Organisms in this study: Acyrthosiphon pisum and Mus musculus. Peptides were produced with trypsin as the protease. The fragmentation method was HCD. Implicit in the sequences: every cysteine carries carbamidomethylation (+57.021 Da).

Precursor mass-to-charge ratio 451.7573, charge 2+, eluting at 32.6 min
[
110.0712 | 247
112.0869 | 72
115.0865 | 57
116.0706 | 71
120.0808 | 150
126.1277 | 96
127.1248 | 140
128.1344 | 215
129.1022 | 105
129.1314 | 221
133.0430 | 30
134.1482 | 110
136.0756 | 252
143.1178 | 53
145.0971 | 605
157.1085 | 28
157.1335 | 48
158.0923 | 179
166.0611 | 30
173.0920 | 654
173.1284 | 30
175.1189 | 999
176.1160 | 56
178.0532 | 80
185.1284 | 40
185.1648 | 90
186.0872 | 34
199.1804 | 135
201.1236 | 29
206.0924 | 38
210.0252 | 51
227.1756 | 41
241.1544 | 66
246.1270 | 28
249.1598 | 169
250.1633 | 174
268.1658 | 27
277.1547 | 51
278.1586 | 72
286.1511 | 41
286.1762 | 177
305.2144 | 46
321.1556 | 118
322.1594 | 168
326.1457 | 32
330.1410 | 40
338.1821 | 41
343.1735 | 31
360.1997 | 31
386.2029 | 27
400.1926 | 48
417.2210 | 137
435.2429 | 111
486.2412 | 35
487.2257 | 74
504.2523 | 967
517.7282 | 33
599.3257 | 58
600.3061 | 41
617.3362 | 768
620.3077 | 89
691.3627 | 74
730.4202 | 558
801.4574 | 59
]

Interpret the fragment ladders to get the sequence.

Precursor m/z = 451.7573, charge = 2+, neutral mass = 901.500 Da.

The y ladder begins at 19.018 (water plus a proton) and is read from the C-terminus:
y1 175.1189: +156.1011 = R
y3 360.1997: +185.0808 = a gap, perhaps A + N, or G + Q
y4 417.2210: +57.0213 = G
y5 504.2523: +87.0313 = S
y6 617.3362: +113.0839 = L/I
y7 730.4202: +113.0840 = L/I
y8 801.4574: +71.0372 = A
What remains between the final y ion and the whole peptide (MH+)? 101.05 = T

In the b series, reading runs from the N-terminus and begins at a proton (1.007):
b2 173.0920: +172.0847 = a gap, perhaps A + T
b3 286.1762: +113.0842 = L/I

What the steps support is TALLSG(185.0808 Da)R; they leave the rest open. L stands for leucine or isoleucine, which have the same mass.

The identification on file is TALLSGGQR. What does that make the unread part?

GQ weighs 185.080, for the gap of 185.0808.
Calculated mass 901.498 Da; observed 901.500 Da.

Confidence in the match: 99%
What each peak is: 175.1189 (y(1)), 504.2523 (y(5)), 617.3362 (y(6)), 173.0920 (b(2)), 145.0971 (a(2)), 730.4202 (y(7)), 158.0923 (y(1)-NH3), 286.1762 (b(3)), 417.2210 (y(4)), 199.1804 (int. LL-CO), 487.2257 (y(5)-NH3), 112.0869 (imm R-NH3), 801.4574 (y(8)), 599.3257 (y(6)-H2O), 157.1335 (int. AL-CO), 400.1926 (y(4)-NH3), 227.1756 (int. LL), 286.1511 (y(2)-NH3), 600.3061 (y(6)-NH3), 330.1410 (int. SGGQ), 185.1284 (int. AL), 486.2412 (y(5)-H2O), 186.0872 (int. GQ), 343.1735 (y(3)-NH3), 360.1997 (y(3)), 173.1284 (int. LS-CO), 201.1236 (int. LS), 157.1085 (y(1)-H2O), 268.1658 (b(3)-H2O)